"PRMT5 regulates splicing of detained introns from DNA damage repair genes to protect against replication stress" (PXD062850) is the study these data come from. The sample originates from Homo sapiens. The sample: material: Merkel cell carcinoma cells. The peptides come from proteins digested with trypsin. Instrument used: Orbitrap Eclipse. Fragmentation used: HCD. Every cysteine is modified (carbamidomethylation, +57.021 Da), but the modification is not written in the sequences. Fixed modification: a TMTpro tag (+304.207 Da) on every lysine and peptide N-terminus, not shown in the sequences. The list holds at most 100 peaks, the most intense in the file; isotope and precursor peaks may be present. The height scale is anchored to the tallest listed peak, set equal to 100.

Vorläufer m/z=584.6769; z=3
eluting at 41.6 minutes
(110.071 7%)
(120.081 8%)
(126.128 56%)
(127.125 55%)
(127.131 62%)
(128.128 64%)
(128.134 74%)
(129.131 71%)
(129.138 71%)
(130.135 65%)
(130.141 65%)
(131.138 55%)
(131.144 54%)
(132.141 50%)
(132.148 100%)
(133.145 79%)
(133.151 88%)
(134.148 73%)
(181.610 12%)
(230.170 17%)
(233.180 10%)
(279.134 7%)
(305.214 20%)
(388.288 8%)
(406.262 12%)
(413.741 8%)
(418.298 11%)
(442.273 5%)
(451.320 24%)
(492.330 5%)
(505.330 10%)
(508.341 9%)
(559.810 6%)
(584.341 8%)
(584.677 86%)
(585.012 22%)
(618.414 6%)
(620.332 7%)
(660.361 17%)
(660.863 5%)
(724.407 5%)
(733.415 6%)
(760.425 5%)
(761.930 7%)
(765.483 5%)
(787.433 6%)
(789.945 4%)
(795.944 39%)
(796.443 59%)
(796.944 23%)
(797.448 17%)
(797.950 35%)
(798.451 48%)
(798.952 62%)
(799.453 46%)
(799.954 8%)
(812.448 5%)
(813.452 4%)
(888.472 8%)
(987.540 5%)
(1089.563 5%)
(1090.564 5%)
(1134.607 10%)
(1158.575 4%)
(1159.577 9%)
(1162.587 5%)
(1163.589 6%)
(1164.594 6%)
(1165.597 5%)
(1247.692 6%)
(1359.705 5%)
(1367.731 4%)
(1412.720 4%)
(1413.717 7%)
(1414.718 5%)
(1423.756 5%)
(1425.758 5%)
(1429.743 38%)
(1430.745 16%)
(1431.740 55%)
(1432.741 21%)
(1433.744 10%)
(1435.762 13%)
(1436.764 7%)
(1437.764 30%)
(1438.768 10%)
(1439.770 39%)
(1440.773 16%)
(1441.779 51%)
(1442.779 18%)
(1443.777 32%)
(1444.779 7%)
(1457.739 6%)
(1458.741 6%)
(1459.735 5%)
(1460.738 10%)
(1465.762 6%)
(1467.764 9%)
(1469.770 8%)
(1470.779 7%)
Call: TVIFVATGEGK with a sodium ion in place of a proton (+21.982 Da); the site is not settled
Est. probability: 40%
Lower-ranked matches: none in contention
Measured neutral mass: 1751.009 Da
Assigned peaks: imm F 120.081 | reporter 126.128 | reporter 127.125 | reporter 127.131 | reporter 128.128 | reporter 128.134 | reporter 129.131 | reporter 129.138 | reporter 130.135 | reporter 130.141 | reporter 131.138 | reporter 131.144 | reporter 132.141 | reporter 132.148 | reporter 133.145 | reporter 133.151 | reporter 134.148 | tag ion 305.214 | b1 406.262 | y1 451.320 | b2 505.330 | y2 508.341 | precursor^3 584.677 | precursor^3 M+1 585.012 | b3 618.414 | b4 765.483 | y6 888.472 | y7 987.540 | y8 1134.607 | y9 1247.692